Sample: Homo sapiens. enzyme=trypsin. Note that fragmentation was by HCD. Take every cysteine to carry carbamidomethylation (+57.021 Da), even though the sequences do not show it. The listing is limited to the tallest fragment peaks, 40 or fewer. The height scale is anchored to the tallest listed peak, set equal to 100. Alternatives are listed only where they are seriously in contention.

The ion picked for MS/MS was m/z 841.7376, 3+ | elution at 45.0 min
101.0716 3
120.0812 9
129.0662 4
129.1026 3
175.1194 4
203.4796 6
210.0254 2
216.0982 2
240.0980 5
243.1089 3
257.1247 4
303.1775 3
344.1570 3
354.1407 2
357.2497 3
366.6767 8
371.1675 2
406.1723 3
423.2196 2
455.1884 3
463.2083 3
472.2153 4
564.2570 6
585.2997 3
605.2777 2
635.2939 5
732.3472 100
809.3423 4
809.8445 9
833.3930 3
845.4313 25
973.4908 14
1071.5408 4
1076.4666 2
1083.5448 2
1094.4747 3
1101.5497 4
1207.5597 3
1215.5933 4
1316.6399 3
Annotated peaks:
y1 175.1194
y3 303.1775
y4 463.2083
y5 564.2570
y6 635.2939
y7 732.3472
y7²⁺ 366.6767
y8 845.4313
y8²⁺ 423.2196
y9 973.4908
y10 1101.5497
y11 1215.5933
y12 1316.6399
b4 406.1723
b12 1094.4747
b13 1207.5597
y10-H2O 1083.5448
b12-H2O 1076.4666
internal-GA 129.0662
internal-TN 216.0982
internal-NQ 243.1089
internal-QQ 257.1247
internal-TNQ 344.1570
internal-NQQ 371.1675
internal-TNQQ 472.2153
imm(Q) 101.0716
imm(F) 120.0812
Top candidate: FSNGPASSTSSALTNQQLPATCGAR - 99%
Chemical formula: C103H167N33O39S; Cleavages seen: 13 of 24; Observed mass: 2522.191 Da; Stretches of unproven order: F1-G4, P5-A12, G23-A24